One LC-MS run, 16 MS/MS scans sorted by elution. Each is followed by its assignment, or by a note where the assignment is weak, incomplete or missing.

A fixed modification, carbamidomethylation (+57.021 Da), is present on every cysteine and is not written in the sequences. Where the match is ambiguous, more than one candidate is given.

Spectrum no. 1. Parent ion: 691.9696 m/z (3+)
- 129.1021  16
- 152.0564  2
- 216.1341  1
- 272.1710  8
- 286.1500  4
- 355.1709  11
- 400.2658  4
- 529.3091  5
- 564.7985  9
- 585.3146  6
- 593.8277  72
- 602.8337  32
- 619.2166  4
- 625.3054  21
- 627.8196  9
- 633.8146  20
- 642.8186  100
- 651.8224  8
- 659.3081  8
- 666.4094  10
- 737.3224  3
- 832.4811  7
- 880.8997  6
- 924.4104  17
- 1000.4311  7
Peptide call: KSSSISEEKGDS(ph)DDEKPR - 0.80
Ions assigned: {"y17-H3PO4^2+": 924.4104, "parent-H3PO4^3+": 659.3081, "y2": 272.1710, "y9-H3PO4": 1000.4311, "y16-H3PO4^2+": 880.8997, "y4": 529.3091, "y3": 400.2658, "y13-H3PO4^2+": 737.3224, "b2": 216.1341}

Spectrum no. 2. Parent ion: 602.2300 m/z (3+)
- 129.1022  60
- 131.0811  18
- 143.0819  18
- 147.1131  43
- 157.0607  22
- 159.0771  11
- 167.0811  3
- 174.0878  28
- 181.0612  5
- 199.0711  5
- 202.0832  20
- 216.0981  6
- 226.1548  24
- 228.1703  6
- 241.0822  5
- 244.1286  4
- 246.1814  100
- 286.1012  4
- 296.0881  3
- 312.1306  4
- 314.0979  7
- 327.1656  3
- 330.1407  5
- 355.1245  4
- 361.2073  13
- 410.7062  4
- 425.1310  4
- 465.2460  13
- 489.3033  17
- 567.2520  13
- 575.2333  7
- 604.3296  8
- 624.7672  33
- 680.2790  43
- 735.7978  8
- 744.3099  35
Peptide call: NSQEDS(ph)EDSEDKDVK - 0.90; or NSQEDSEDS(ph)EDKDVK - 0.05
Too few site-determining ions to place the modification firmly.
Mods: phosphorylation on S6
Intensity explained: 60%
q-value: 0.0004
Source protein: Nuclear ubiquitous casein and cyclin-dependent kinase substrate 1 (NUCKS1, Q9H1E3)
Position in protein: 53-67
Taxon: Homo sapiens
Ions assigned, taking the likeliest candidate: {"y2": 246.1814, "y1-H2O": 129.1022, "y1": 147.1131, "y11-H3PO4^2+": 624.7672, "a2": 174.0878, "b2": 202.0832, "y4": 489.3033, "y3": 361.2073, "y10-H3PO4^2+": 567.2520, "y5": 604.3296, "int SQ": 216.0981, "y2-H2O": 228.1703, "b3": 330.1407, "y7^2+": 410.7062, "b3-H2O": 312.1306, "int DK": 244.1286}

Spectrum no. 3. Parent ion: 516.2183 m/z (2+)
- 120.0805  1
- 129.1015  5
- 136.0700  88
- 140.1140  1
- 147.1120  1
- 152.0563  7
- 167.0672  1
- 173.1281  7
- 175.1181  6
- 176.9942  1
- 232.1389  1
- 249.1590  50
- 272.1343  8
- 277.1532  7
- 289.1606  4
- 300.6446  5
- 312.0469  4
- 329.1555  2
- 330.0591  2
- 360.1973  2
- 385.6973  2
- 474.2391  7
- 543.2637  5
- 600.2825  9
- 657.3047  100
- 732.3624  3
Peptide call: YLGGS(ph)GGAGGR - 0.99
Mods: phosphorylation on S5
Intensity explained: 63%
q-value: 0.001
Source protein: Sterile alpha motif domain-containing protein 1 (SAMD1, Q6SPF0)
Position in protein: 257-267
Taxon: Homo sapiens
Ions assigned: {"y9-H3PO4": 657.3047, "a2": 249.1590, "y8-H3PO4": 600.2825, "y3-NH3": 272.1343, "b2": 277.1532, "y6": 474.2391, "y1": 175.1181, "y8-H3PO4^2+": 300.6446, "y7-H3PO4": 543.2637, "y3": 289.1606, "y9-H3PO4^2+": 329.1555, "y10-H3PO4^2+": 385.6973, "y4": 360.1973, "y2": 232.1389}

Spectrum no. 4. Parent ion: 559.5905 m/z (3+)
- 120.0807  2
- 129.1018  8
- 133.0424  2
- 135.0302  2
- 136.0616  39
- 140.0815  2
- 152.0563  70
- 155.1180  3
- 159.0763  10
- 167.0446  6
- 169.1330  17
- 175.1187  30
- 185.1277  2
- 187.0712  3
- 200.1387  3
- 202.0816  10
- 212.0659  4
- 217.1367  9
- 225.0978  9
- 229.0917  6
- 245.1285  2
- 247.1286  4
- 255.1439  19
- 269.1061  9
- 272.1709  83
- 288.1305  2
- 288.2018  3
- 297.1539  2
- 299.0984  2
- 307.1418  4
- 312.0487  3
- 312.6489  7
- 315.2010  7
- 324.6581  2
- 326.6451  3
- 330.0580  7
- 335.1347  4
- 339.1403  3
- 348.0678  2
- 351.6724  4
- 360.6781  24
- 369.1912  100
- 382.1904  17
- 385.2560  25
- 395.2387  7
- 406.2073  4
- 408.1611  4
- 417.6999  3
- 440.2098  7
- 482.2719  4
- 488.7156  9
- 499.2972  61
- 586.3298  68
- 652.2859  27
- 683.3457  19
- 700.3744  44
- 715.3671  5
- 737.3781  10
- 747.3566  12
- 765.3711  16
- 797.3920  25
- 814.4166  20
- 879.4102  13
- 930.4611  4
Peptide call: LMHSNS(ph)LNNSNIPR - 0.70; or LMHS(ph)NSLNNSNIPR - 0.25
Too few site-determining ions to place the modification firmly.
Source protein: 3',5'-cyclic-AMP phosphodiesterase 4A (PDE4A, P27815)
Position in protein: 341-354
Taxon: Homo sapiens
Ions assigned, taking the likeliest candidate: {"y2": 272.1709, "y5": 586.3298, "y4": 499.2972, "y6": 700.3744, "y1": 175.1187, "b6-H3PO4": 652.2859, "y3": 385.2560, "y7-NH3": 797.3920, "y7": 814.4166, "y2-NH3": 255.1439, "y6-NH3": 683.3457, "b3": 382.1904, "b7-H3PO4": 765.3711, "b8-H3PO4": 879.4102, "int SN": 202.0816, "int HS": 225.0978, "int MH": 269.1061, "a2": 217.1367, "b8-H3PO4^2+": 440.2098, "int NN": 229.0917, "y4-NH3": 482.2719, "int HSN": 339.1403, "b6-H3PO4^2+": 326.6451, "b2": 245.1285}

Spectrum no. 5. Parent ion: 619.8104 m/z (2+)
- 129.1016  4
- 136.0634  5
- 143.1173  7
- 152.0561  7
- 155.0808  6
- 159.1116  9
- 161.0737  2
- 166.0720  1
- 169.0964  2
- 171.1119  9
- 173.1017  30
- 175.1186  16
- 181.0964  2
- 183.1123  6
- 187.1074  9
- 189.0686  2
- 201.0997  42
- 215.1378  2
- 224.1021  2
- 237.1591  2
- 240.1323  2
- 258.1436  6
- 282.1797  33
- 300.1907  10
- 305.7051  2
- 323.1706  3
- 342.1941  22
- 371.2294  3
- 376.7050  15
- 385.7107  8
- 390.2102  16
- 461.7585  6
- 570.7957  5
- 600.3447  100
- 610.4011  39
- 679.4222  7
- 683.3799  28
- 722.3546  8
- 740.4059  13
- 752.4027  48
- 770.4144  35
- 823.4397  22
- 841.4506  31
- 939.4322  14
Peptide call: LSVAST(ph)PISQR - 0.99
Mods: phosphorylation on T6
Intensity explained: 57%
Source protein: Nucleolar and spindle-associated protein 1 (NUSAP1, Q9BXS6)
Position in protein: 239-249
Taxon: Homo sapiens
Ions assigned: {"y5": 600.3447, "y7-H3PO4": 770.4144, "b3-H2O": 282.1797, "y8-H3PO4": 841.4506, "y6-H3PO4": 683.3799, "y6-H3PO4^2+": 342.1941, "y3": 390.2102, "y1": 175.1186, "y8": 939.4322, "b3": 300.1907, "int SV": 187.1074, "int SV-CO": 159.1116, "int VA": 171.1119, "y7-H3PO4^2+": 385.7107, "int VA-CO": 143.1173, "int SVA": 258.1436, "b2-H2O": 183.1123, "b4": 371.2294, "int SV-H2O": 169.0964, "int SVA-H2O": 240.1323}

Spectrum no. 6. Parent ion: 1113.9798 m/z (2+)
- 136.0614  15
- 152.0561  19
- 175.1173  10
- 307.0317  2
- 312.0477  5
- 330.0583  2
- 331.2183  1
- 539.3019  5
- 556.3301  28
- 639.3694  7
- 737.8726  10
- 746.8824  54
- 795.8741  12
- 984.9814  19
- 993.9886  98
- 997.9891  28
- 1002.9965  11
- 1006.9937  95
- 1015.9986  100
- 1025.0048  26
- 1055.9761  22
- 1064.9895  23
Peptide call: (pyro)-QGSITS(ph)PQANEQSVT(ph)PQRR - 0.70; or (pyro)-QGSITS(ph)PQANEQS(ph)VTPQRR - 0.10; or (pyro)-QGS(ph)ITSPQANEQSVT(ph)PQRR - 0.05
Too few site-determining ions to place the modification firmly.
Source protein: Serine/arginine repetitive matrix protein 2 (SRRM2, Q9UQ35)
Position in protein: 852-870
Taxon: Homo sapiens
Ions assigned, taking the likeliest candidate: {"y13-H3PO4^2+": 746.8824, "y4": 556.3301, "parent-H3PO4^2+": 1064.9895, "y13^2+": 795.8741, "y1": 175.1173, "y5-H3PO4": 639.3694, "y4-NH3": 539.3019, "y2": 331.2183}

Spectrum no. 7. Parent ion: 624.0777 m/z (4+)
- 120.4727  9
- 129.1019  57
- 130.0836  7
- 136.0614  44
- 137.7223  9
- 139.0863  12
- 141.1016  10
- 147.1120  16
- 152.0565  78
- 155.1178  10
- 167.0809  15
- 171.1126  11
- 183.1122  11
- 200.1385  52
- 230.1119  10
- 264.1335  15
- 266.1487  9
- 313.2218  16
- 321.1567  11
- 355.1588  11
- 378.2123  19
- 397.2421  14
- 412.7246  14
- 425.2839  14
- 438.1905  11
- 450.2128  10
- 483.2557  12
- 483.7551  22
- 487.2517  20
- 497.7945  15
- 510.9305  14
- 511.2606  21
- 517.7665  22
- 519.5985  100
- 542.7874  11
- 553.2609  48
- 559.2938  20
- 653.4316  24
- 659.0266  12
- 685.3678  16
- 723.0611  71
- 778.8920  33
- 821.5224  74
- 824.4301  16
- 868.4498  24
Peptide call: KKPSVLPAPPEGATPTS(ph)PVGHFAK - 0.80; or KKPSVLPAPPEGAT(ph)PTSPVGHFAK - 0.05
Too few site-determining ions to place the modification firmly.
Source protein: Forkhead box protein O4 (FOXO4, P98177)
Position in protein: 214-237
Taxon: Homo sapiens
Ions assigned, taking the likeliest candidate: {"b8": 821.5224, "b2^2+": 129.1019, "y2-H2O": 200.1385, "int PPEGAT": 553.2609, "b6": 653.4316, "y5": 559.2938, "y7^2+": 378.2123, "y1": 147.1120, "int PSVL": 397.2421, "y8-H3PO4^2+": 412.7246, "y3^2+": 183.1122, "int PEGA": 355.1588, "int GAT": 230.1119, "int PAP": 266.1487}

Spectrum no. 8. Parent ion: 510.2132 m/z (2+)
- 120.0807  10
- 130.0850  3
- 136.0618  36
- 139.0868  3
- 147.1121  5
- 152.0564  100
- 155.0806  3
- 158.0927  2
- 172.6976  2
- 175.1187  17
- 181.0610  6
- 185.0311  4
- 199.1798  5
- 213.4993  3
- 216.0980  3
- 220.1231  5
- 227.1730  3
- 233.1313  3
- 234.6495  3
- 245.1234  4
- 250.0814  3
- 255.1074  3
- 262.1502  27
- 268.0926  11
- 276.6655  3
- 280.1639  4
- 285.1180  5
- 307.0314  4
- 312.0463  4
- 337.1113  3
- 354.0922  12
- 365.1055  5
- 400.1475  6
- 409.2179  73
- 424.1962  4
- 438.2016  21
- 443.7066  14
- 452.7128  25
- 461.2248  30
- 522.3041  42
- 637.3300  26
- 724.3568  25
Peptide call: S(ph)QSDIFSR - 0.90; or SQS(ph)DIFSR - 0.05
Too few site-determining ions to place the modification firmly.
Mods: phosphorylation on S1
Intensity explained: 47%
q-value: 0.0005
Source protein: Dual specificity testis-specific protein kinase 2 (TESK2, Q96S53)
Position in protein: 367-374
Taxon: Homo sapiens
Ions assigned, taking the likeliest candidate: {"y3": 409.2179, "y4": 522.3041, "parent-H3PO4^2+": 461.2248, "y2": 262.1502, "y5": 637.3300, "y6": 724.3568, "y1": 175.1187, "imm(F)": 120.0807, "b4-H3PO4": 400.1475, "b3-H3PO4": 285.1180, "y2-NH3": 245.1234, "int QS": 216.0980, "y1-NH3": 158.0927}

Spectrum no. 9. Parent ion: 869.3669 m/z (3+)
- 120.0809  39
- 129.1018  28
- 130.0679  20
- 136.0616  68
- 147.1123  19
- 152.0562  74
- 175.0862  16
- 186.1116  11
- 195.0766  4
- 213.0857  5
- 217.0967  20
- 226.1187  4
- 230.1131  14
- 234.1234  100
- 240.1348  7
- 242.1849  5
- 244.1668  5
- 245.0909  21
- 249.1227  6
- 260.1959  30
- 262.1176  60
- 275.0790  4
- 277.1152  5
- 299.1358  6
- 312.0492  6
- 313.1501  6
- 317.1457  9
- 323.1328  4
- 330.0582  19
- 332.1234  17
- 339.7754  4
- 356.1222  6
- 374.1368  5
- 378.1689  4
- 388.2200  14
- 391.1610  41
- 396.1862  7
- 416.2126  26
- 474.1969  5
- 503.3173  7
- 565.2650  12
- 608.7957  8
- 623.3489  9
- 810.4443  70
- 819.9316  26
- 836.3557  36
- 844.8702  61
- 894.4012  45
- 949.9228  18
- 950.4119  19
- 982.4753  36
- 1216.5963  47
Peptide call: NFETTQVCNES(ph)PHGDGYSSGVIK - 0.90
Mods: phosphorylation on S11
Intensity explained: 58%
Source protein: Uncharacterized protein KIAA0232 (KIAA0232, Q92628)
Position in protein: 804-826
Taxon: Homo sapiens
Ions assigned: {"a2": 234.1234, "y8": 810.4443, "y16-H3PO4^2+": 844.8702, "b2": 262.1176, "y12": 1216.5963, "y17-H3PO4^2+": 894.4012, "b3": 391.1610, "imm(F)": 120.0809, "y10": 982.4753, "y2": 260.1959, "y1-H2O": 129.1018, "b2-NH3": 245.0909, "y1": 147.1123, "int TQ": 230.1131, "y12^2+": 608.7957, "y5": 503.3173, "int FE-CO": 249.1227, "b4-H2O": 474.1969, "b3-NH3": 374.1368, "int FE": 277.1152, "y2-H2O": 242.1849, "int CN": 275.0790}

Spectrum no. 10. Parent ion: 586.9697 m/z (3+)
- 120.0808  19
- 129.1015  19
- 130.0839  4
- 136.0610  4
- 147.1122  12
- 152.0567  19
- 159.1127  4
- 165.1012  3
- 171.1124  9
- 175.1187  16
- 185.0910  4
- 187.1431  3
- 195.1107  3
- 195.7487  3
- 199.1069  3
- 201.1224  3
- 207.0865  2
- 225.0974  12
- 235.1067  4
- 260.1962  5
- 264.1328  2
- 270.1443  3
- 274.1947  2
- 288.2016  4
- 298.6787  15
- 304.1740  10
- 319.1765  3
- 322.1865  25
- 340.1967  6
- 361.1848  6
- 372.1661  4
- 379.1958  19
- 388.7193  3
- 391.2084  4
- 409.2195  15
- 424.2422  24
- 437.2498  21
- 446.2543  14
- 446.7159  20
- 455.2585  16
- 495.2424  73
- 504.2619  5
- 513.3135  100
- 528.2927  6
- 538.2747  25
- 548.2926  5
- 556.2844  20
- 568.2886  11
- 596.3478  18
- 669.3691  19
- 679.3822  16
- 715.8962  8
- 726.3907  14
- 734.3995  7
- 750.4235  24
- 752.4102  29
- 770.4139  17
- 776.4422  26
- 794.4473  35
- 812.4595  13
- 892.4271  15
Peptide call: ALHSFITPPTT(ph)PQLR - 0.98
Mods: phosphorylation on T11
Intensity explained: 63%
Source protein: Kinase suppressor of Ras 1 (KSR1, Q8IVT5)
Position in protein: 264-278
Taxon: Homo sapiens
Ions assigned: {"y4": 513.3135, "y8^2+": 495.2424, "y7-H3PO4": 794.4473, "b7-H2O": 752.4102, "b5-H2O": 538.2747, "b3": 322.1865, "y7^2+": 446.7159, "b5": 556.2844, "imm(F)": 120.0808, "b6": 669.3691, "y5-H3PO4": 596.3478, "b7": 770.4139, "y1": 175.1187, "b4": 409.2195, "y7": 892.4271, "y5-H3PO4^2+": 298.6787, "y8-H3PO4^2+": 446.2543, "int HS": 225.0974, "b3-H2O": 304.1740, "int TP-CO": 171.1124, "a5": 528.2927, "int HSF": 372.1661, "int SF": 235.1067, "b4-H2O": 391.2084, "y2": 288.2016, "int TP": 199.1069, "int PP": 195.1107, "int HS-H2O": 207.0865}

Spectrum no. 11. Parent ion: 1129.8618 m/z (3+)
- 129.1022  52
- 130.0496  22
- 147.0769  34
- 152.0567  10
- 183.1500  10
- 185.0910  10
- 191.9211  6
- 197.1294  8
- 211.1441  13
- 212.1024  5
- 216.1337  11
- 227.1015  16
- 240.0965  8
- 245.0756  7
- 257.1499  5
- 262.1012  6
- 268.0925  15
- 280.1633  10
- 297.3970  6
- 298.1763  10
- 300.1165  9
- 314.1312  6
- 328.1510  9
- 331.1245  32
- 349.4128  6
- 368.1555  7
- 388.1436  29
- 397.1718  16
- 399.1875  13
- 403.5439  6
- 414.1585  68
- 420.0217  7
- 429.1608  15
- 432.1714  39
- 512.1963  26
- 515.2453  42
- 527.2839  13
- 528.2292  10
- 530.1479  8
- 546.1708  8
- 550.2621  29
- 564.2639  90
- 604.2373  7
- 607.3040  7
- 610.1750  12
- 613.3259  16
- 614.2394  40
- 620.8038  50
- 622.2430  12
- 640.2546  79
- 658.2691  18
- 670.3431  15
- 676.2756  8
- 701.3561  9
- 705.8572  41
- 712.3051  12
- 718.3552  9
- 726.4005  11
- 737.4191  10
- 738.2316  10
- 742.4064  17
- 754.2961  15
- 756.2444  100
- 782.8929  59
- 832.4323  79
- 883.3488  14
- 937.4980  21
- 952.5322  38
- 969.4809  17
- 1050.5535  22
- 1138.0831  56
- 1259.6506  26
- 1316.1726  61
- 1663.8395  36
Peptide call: KSPSDVKPLPSPDTDVPLSSVEIENPETS(ph)DQ - 0.80; or KSPSDVKPLPSPDTDVPLSSVEIENPET(ph)SDQ - 0.10
Too few site-determining ions to place the modification firmly.
Source protein: Glycophorin-A (GYPA, P02724)
Position in protein: 120-150
Taxon: Homo sapiens
Ions assigned, taking the likeliest candidate: {"y6": 756.2444, "b16^2+": 832.4323, "b15^2+": 782.8929, "b5": 515.2453, "y4-H3PO4": 432.1714, "b9": 952.5322, "b16": 1663.8395, "y1": 147.0769, "y3-H3PO4": 331.1245, "b24^2+": 1259.6506, "y1-NH3": 130.0496, "b18^2+": 937.4980, "y6-H3PO4": 658.2691, "b7": 742.4064, "int PSPD": 397.1718, "int PDTD": 429.1608, "int PSDVK": 527.2839, "int PSDV": 399.1875, "int PETS(ph)D": 610.1750, "b2": 216.1337, "y6-H2O": 738.2316, "int LPS-H2O": 280.1633, "int LPS": 298.1763, "int PDTDV": 528.2292, "int PSD": 300.1165, "int PET": 328.1510, "y4": 530.1479, "y2-NH3": 245.0756, "int PLPSPD": 607.3040, "int PDT": 314.1312, "y2": 262.1012}

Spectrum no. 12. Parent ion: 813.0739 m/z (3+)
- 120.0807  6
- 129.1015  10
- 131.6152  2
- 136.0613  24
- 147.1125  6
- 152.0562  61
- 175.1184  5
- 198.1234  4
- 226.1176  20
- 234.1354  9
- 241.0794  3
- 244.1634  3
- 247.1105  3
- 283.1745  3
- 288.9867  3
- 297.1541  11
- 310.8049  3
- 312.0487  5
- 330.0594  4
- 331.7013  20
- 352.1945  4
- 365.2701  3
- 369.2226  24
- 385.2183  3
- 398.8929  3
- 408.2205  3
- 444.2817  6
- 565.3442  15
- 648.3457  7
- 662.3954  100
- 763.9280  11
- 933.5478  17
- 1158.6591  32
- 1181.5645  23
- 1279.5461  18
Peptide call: VERPPS(ph)PFSMAPQASLPPVPPR - 0.75; or VERPPSPFS(ph)MAPQASLPPVPPR - 0.15
Too few site-determining ions to place the modification firmly.
Source protein: E3 ubiquitin-protein ligase CBL (CBL, P22681)
Position in protein: 478-499
Taxon: Homo sapiens
Ions assigned, taking the likeliest candidate: {"y6": 662.3954, "y11": 1158.6591, "y3": 369.2226, "b11-H3PO4": 1181.5645, "int PQ": 226.1176, "y6^2+": 331.7013, "b11": 1279.5461, "y9": 933.5478, "y5": 565.3442, "int APQ": 297.1541, "b6-H3PO4": 648.3457, "imm(F)": 120.0807, "y1": 175.1184, "y3-NH3": 352.1945, "int PQ-CO": 198.1234, "b3": 385.2183, "y5^2+": 283.1745}

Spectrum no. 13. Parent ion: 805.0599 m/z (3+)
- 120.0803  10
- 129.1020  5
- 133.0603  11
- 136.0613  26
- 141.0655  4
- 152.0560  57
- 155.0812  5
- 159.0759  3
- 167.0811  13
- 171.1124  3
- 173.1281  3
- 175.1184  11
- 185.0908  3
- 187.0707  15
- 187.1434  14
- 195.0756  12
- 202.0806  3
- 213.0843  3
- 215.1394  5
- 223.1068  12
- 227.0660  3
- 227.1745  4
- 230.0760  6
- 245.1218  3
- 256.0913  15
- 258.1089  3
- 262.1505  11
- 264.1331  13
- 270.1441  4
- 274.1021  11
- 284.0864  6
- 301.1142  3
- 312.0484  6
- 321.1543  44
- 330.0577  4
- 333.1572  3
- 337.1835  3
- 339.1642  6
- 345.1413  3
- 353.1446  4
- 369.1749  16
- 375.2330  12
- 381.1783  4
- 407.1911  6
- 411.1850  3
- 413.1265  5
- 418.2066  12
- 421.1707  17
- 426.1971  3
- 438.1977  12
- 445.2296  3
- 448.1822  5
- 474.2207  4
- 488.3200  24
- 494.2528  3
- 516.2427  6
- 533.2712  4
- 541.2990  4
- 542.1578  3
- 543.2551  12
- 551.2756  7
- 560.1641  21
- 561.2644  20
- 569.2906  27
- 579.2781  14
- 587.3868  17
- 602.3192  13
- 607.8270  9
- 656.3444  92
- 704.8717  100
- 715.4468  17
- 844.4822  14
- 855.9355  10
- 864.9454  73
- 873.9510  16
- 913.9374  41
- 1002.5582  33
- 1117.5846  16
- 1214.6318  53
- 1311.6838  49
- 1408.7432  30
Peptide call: GESLSLPGPS(ph)PPPDGTEQVIISR - 0.98
Mods: phosphorylation on S10
Intensity explained: 59%
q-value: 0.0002
Source protein: Protein Niban 1 (NIBAN1, Q9BZQ8)
Position in protein: 637-659
Taxon: Homo sapiens
Ions assigned: {"y13^2+": 704.8717, "y12^2+": 656.3444, "y17-H3PO4^2+": 864.9454, "y11": 1214.6318, "y12": 1311.6838, "y17^2+": 913.9374, "y9": 1002.5582, "y13": 1408.7432, "b6-H2O": 569.2906, "y4": 488.3200, "y5": 587.3868, "y6": 715.4468, "b4-H2O": 369.1749, "y10": 1117.5846, "b3-H2O": 256.0913, "b2": 187.0707, "y7": 844.4822, "y3": 375.2330, "b3": 274.1021, "y1": 175.1184, "y2": 262.1505, "y11^2+": 607.8270, "int PPPD": 407.1911, "int PG": 155.0812, "int II": 227.1745, "b5": 474.2207, "y2-NH3": 245.1218, "int EQ": 258.1089, "a2": 159.0759}

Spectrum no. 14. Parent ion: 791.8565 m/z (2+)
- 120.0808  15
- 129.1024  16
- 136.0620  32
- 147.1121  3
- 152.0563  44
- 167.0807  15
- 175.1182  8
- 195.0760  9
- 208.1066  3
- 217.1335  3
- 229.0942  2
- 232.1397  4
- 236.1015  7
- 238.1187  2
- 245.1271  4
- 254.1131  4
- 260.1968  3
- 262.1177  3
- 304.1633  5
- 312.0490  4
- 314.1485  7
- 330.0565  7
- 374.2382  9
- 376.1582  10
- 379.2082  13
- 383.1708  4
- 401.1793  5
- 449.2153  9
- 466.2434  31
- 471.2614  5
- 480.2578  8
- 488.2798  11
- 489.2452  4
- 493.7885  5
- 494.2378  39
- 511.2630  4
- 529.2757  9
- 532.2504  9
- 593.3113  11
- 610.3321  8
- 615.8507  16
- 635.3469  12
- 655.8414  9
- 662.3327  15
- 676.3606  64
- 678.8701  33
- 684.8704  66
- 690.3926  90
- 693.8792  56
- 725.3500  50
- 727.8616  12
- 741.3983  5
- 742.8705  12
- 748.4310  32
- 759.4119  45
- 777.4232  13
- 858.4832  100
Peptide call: SS(ph)PFKVS(ph)PLTFGR - 0.50; or S(ph)SPFKVS(ph)PLTFGR - 0.50
Too few site-determining ions to place the modification firmly.
Source protein: Caveolae-associated protein 2 (CAVIN2, O95810)
Position in protein: 287-299
Taxon: Homo sapiens
Ions assigned, taking the likeliest candidate: {"y8-H3PO4": 858.4832, "y6": 690.3926, "y7-H3PO4": 759.4119, "y11-H3PO4^2+": 615.8507, "imm(F)": 120.0808, "y3": 379.2082, "parent-H3PO4^2+": 742.8705, "y11-H2O^2+": 655.8414, "b5-H3PO4": 529.2757, "y4": 480.2578, "y1": 175.1182, "y9-H3PO4^2+": 493.7885, "b4-H3PO4": 401.1793, "y2": 232.1397, "b3-H3PO4": 254.1131}

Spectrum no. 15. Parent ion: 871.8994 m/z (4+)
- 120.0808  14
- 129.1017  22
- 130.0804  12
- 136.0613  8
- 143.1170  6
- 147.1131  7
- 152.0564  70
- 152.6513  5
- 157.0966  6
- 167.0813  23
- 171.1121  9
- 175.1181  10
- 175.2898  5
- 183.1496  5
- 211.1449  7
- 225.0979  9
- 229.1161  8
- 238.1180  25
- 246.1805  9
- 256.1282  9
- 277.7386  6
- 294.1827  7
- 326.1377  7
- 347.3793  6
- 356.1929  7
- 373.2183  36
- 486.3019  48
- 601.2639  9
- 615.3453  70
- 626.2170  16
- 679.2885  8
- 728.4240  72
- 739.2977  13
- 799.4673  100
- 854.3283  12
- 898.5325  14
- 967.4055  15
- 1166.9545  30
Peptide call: SHDDGNIDLESDSFLKFDS(ph)EPSAVALELPTR - 0.30; or SHDDGNIDLESDSFLKFDSEPS(ph)AVALELPTR - 0.25; or SHDDGNIDLESDS(ph)FLKFDSEPSAVALELPTR - 0.15; or SHDDGNIDLES(ph)DSFLKFDSEPSAVALELPTR - 0.15
Too few site-determining ions to place the modification firmly.
Source protein: Protein SON (SON, P18583)
Position in protein: 142-172
Taxon: Homo sapiens
Ions assigned, taking the likeliest candidate: {"y7": 799.4673, "y6": 728.4240, "y5": 615.3453, "y4": 486.3019, "y3": 373.2183, "int PSA-H2O": 238.1180, "b6": 626.2170, "b9": 967.4055, "y8": 898.5325, "imm(F)": 120.0808, "b7": 739.2977, "b8": 854.3283, "y1": 175.1181, "int PSA": 256.1282, "int AV": 171.1121, "b2": 225.0979, "int ID": 229.1161, "int LP": 211.1449, "y3-NH3": 356.1929, "int AV-CO": 143.1170, "int LP-CO": 183.1496}

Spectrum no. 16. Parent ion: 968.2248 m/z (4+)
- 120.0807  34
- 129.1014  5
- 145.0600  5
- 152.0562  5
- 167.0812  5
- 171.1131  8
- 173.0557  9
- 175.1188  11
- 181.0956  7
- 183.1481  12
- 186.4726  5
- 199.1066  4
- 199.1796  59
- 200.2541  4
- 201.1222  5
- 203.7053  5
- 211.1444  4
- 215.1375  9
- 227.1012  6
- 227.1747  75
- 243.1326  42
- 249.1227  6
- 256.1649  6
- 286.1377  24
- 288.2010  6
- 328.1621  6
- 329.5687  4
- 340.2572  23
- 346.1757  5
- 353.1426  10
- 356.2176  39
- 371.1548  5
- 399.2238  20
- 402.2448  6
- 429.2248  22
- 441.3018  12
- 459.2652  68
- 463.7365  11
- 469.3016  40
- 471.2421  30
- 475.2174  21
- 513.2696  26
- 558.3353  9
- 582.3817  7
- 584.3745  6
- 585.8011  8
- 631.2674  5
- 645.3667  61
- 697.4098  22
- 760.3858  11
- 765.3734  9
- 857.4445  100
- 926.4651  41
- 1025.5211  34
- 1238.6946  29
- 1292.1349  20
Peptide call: LILELDPTFEPIPTHMNALGSQANGSVS(ph)PDSVGGGLR - 0.90
Mods: phosphorylation on S28
Intensity explained: 82%
Source protein: Tensin-3 (TNS3, Q68CZ2)
Position in protein: 705-741
Taxon: Homo sapiens
Ions assigned: {"y9": 857.4445, "b2": 227.1747, "y5": 459.2652, "y7": 645.3667, "a2": 199.1796, "int LE": 243.1326, "y10-H3PO4": 926.4651, "b4": 469.3016, "int ILE": 356.2176, "y11-H3PO4": 1025.5211, "imm(F)": 120.0807, "int LELD": 471.2421, "y11-H3PO4^2+": 513.2696, "b3": 340.2572, "b6": 697.4098, "y9^2+": 429.2248, "int PTFE": 475.2174, "a4": 441.3018, "int PI-CO": 183.1481, "y1": 175.1188, "y10-H3PO4^2+": 463.7365, "y8": 760.3858, "y6": 558.3353, "int LE-CO": 215.1375, "int LG": 171.1131, "int PT-H2O": 181.0956, "b5": 582.3817, "y4": 402.2448, "y2": 288.2010, "int EP": 227.1012, "int TF": 249.1227, "int PTF-H2O": 328.1621, "int PTF": 346.1757, "int GS": 145.0600, "int PI": 211.1444, "int PT": 199.1066}

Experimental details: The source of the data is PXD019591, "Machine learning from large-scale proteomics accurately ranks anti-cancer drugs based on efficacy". Taxonomy: Homo sapiens. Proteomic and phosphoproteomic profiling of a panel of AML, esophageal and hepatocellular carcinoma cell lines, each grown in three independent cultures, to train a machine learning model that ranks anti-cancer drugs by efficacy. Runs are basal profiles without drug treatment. Recorded for this sample: material: cancer cell line. The proteins were cleaved with trypsin. For these measurements the instrument was Q Exactive Plus.